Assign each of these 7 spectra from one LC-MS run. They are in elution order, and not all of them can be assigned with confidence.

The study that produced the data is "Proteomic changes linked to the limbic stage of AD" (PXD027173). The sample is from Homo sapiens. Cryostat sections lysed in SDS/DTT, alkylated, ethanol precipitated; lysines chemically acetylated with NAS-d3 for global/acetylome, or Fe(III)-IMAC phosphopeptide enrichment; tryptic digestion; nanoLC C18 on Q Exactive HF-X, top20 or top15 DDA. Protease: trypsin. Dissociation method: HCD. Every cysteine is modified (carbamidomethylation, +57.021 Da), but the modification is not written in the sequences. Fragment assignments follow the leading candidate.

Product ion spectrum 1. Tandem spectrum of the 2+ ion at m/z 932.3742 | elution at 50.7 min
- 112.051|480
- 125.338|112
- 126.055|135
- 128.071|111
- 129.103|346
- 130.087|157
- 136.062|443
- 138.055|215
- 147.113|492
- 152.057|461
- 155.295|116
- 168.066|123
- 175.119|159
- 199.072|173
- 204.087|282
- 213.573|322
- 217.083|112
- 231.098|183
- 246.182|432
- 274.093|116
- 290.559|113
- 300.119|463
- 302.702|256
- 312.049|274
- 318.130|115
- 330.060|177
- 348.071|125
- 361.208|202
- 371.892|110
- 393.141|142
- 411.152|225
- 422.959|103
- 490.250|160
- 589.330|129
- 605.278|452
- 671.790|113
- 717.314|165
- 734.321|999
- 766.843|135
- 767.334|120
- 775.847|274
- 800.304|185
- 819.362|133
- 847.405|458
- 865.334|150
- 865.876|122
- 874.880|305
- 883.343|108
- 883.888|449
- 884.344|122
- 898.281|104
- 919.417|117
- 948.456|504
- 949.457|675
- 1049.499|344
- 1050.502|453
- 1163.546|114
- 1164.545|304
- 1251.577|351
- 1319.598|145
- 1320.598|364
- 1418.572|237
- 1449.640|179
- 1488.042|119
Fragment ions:
129.103: y1-H2O
130.087: y1-NH3
147.113: y1
199.072: b2-H2O
217.083: b2
246.182: y2
300.119: b3-H2O
318.130: b3
361.208: y3
490.250: y4
605.278: y5
734.321: y6
847.405: y7
898.281: b8-H2O
948.456: y8
1049.499: y9
1050.502: y9 13C
1163.546: y10
1319.598: y12-H3PO4
Proposed peptide: ESTES[Phospho]SNTTIEDEDVK, medium; ESTESS[Phospho]NTTIEDEDVK, very low
Positional isomers that this scan does not fully resolve.

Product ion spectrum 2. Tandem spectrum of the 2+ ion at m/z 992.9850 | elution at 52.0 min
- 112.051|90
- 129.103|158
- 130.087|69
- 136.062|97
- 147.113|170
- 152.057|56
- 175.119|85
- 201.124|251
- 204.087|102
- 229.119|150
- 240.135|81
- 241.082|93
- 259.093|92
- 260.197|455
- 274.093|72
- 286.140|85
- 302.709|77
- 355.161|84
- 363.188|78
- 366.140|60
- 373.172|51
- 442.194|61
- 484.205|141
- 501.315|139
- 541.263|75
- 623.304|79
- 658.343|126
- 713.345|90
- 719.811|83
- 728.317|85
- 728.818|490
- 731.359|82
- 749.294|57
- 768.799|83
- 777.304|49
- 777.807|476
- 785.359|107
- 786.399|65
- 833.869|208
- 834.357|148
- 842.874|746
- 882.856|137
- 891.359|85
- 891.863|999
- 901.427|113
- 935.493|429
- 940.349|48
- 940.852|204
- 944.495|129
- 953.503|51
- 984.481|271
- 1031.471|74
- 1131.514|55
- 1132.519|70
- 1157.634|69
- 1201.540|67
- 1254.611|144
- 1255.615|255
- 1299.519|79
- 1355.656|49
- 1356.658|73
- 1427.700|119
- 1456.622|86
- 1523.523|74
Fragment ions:
175.119: y1
286.140: b3
355.161: b4-H2O
373.172: b4
442.194: b5-H2O
501.315: y4
541.263: b6-H2O
713.345: b8-H2O
731.359: b8
1254.611: y11
1355.656: y12
1356.658: y12 13C
Proposed peptide: SPTSSVATPSSTIST[Phospho]PTKR, low; SPTSSVATPSSTIS[Phospho]TPTKR, very low; SPTSSVATPSST[Phospho]ISTPTKR, very low; SPTSSVATPSS[Phospho]TISTPTKR, very low
Positional isomers that this scan does not fully resolve.

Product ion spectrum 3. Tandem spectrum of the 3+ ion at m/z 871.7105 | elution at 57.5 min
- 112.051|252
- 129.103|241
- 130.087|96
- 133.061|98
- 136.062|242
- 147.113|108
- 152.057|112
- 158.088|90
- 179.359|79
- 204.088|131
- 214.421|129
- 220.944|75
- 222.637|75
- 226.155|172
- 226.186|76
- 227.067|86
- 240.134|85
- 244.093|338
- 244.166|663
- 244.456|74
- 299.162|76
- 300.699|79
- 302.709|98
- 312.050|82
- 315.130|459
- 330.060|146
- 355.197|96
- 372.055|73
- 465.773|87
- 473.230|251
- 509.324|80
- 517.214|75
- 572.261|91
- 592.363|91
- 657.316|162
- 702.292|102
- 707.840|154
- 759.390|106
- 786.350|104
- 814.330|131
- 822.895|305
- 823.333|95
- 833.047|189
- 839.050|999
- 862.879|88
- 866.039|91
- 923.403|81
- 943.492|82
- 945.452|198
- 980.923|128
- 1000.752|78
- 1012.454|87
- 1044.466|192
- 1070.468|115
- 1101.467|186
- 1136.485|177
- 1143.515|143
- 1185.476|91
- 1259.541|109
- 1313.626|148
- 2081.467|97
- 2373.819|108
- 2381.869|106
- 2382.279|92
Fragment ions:
129.103: y1-H2O
130.087: y1-NH3
147.113: y1
226.155: y2-H2O
227.067: b2-NH3
244.093: b2
244.166: y2
315.130: b3
355.197: y3-H2O
473.230: y8 2+
572.261: y10-H3PO4 2+
657.316: y12-H3PO4 2+
707.840: y13-H3PO4 2+
759.390: y6
839.050: prec-H3PO4 3+
866.039: prec-NH3 3+
945.452: y8
1044.466: y19-H3PO4 2+
1101.467: b10
1136.485: b21-H3PO4 2+
1143.515: y10-H3PO4
1185.476: b21 2+
1259.541: b12
1313.626: y12-H3PO4
Proposed peptide: DQALKDDDAETGLT[Phospho]DGEEKEEPK, high
Molecular formula: C103H166N27O50P
Backbone bonds with an ion: 8 of 22
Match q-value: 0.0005

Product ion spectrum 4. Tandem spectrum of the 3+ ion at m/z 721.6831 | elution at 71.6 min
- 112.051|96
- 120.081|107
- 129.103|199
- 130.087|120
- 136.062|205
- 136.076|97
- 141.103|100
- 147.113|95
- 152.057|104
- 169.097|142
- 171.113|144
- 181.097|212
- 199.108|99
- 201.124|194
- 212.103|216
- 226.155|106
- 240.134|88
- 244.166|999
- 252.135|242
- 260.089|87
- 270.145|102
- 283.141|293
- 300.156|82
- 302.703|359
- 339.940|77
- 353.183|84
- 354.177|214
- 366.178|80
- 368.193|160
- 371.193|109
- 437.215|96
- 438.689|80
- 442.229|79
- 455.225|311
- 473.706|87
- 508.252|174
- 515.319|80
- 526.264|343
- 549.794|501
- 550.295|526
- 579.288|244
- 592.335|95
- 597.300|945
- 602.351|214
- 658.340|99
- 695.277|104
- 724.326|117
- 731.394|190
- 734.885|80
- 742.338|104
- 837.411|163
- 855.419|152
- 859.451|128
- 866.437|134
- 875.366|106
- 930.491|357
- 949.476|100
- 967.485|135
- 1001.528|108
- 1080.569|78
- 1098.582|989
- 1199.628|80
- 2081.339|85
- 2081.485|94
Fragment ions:
129.103: y1-H2O
130.087: y1-NH3
141.103: int(AP-CO)
147.113: y1
169.097: int(AP)
171.113: int(PT-CO)
181.097: int(PT-H2O)
199.108: int(PT)
212.103: b3-H3PO4
226.155: y2-H2O
240.134: int(AAP)
244.166: y2
252.135: int(APT-H2O)
270.145: int(APT)
283.141: b4-H3PO4
354.177: b5-H3PO4
368.193: int(PAAQ)
371.193: int(PTAT)
455.225: b6-H3PO4
515.319: y5
526.264: b7-H3PO4
549.794: y11 2+
550.295: y11 2+ 13C
597.300: b8-H3PO4
602.351: y6
695.277: b8
731.394: y7
734.885: y15 2+
859.451: y8
866.437: b11-H3PO4
875.366: b10-H2O
930.491: y9
967.485: b12-H3PO4
1001.528: y10
1080.569: y11-H2O
1098.582: y11
1199.628: y12
Proposed peptide: AAS[Phospho]AATAAPTATPAAQESGTIPK, high
Molecular formula: C88H148N25O36P
Backbone bonds with an ion: 11 of 22

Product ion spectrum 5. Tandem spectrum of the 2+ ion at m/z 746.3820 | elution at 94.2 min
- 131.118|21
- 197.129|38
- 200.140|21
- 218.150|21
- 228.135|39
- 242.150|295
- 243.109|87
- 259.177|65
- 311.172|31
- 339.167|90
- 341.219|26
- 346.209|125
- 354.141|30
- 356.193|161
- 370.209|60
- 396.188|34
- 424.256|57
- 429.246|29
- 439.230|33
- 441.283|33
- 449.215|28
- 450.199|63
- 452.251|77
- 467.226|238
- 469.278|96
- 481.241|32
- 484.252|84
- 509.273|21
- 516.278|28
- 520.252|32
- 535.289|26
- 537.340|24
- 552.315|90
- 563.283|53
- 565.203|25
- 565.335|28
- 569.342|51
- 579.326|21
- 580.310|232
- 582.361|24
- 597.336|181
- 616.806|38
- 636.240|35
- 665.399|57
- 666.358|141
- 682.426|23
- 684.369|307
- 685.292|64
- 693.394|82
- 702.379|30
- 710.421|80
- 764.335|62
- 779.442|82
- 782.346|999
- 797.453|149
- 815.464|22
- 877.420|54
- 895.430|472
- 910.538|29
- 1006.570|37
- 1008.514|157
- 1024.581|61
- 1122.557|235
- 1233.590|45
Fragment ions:
200.140: y2-H2O
218.150: y2
228.135: int(NI)
242.150: b3
243.109: int(QN)
341.219: int(NII)
346.209: y4
356.193: int(LQN)
370.209: b4
429.246: y5-H3PO4
467.226: b5-NH3
469.278: int(LQNI)
484.252: b5
516.278: y6-H3PO4
565.203: int(PAST[Phospho]GA)
569.342: a6
579.326: b6-H2O
580.310: b6-NH3
597.336: b6
616.806: y12-H2O 2+
682.426: a7
684.369: y8-H3PO4
685.292: y7
693.394: b7-NH3
710.421: b7
764.335: y8-H2O
782.346: y8
797.453: y9-H3PO4
877.420: y9-H2O
895.430: y9
910.538: y10-H3PO4
1008.514: y10
1024.581: y11-H3PO4
1122.557: y11
1233.590: y12-NH3
Proposed peptide: GALQNIIPAST[Phospho]GAAK, low; GALQNIIPAS[Phospho]TGAAK, low
Positional isomers that this scan does not fully resolve.

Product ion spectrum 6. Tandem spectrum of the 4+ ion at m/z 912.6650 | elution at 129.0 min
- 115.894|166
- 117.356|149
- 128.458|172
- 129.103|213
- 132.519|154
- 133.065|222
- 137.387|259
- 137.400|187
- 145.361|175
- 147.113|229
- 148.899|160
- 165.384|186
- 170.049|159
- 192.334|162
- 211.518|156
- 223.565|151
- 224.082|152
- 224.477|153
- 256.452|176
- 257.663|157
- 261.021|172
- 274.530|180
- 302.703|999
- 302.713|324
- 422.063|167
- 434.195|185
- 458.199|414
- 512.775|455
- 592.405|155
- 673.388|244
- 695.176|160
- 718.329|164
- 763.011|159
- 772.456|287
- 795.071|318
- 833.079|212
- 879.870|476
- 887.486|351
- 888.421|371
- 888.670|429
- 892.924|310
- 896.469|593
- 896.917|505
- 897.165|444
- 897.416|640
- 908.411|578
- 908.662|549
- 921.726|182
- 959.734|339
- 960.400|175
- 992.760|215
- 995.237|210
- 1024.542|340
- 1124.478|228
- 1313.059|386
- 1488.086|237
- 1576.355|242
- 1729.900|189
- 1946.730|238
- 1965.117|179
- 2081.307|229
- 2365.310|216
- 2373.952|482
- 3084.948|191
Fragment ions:
129.103: y1-H2O
147.113: y1
458.199: b4
512.775: y10 2+
673.388: y7
772.456: y8
833.079: y23 3+
879.870: b17-H3PO4 2+
887.486: y9
896.469: y17 2+
908.411: prec-NH3 4+
908.662: prec-NH3 4+ 13C
1024.542: y10
Proposed peptide: RGEDAGM[Oxidation]SSEDDGLPRS[Phospho]PPEMSLLHDVGPGTTIK, very low; RGEDAGM[Oxidation]S[Phospho]SEDDGLPRSPPEMSLLHDVGPGTTIK, very low; RGEDAGM[Oxidation]SS[Phospho]EDDGLPRSPPEMSLLHDVGPGTTIK, very low
Positional isomers that this scan does not fully resolve.

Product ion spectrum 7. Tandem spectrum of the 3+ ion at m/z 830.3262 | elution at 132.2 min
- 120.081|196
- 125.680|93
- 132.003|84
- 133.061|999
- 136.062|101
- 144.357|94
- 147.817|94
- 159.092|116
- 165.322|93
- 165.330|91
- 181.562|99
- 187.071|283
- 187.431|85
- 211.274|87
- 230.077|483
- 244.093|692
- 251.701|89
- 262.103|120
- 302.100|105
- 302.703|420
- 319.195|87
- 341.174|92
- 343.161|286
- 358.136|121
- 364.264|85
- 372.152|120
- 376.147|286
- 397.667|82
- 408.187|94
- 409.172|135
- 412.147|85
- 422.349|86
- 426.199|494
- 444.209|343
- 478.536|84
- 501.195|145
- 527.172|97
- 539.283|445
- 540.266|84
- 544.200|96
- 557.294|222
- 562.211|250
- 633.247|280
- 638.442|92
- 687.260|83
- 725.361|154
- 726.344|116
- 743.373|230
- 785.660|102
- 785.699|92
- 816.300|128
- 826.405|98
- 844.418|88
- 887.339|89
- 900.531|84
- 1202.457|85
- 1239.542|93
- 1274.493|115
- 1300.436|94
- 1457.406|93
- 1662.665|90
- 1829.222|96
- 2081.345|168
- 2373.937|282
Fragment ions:
133.061: y1
159.092: immonium W
187.071: int(GE)
230.077: b2
244.093: y2-H2O
262.103: y2
302.100: y3-NH3
343.161: b3
358.136: y4-H2O
376.147: y4
426.199: b4-H2O
444.209: b4
539.283: b5-H2O
540.266: b5-NH3
544.200: y6-H2O
557.294: b5
562.211: y6
633.247: y7
725.361: b6-H2O
726.344: b6-NH3
743.373: b6
816.300: y9-NH3
826.405: b7-H2O
844.418: b7
2373.937: y22
Proposed peptide: DNLTLWTSDT[Phospho]QGDEAEAGEGGEN, medium; DNLTLWTS[Phospho]DTQGDEAEAGEGGEN, very low
Positional isomers that this scan does not fully resolve.